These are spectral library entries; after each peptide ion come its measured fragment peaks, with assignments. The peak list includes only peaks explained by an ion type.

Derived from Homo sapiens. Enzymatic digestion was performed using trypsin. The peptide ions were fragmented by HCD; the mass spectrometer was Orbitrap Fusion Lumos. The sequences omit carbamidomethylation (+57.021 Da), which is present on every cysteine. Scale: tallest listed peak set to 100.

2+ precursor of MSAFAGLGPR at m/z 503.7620
120.081 22 immonium F
155.082 7 int(GP)
175.120 16 y1
191.086 37 a2
191.118 18 int(AF-28)
201.070 32 b2-18
219.081 23 b2
219.114 20 int(AF)
255.146 14 y2-17
272.107 55 b3-18
272.172 22 y2
290.118 20 b3
306.146 9 int(SAF)
312.168 20 y3-17
329.194 24 y3
442.278 10 y4
482.273 6 y5-17
499.301 77 y5
570.338 100 y6
717.407 81 y7
788.444 88 y8
857.468 8 y9-18
875.476 95 y9
Conf.: 99%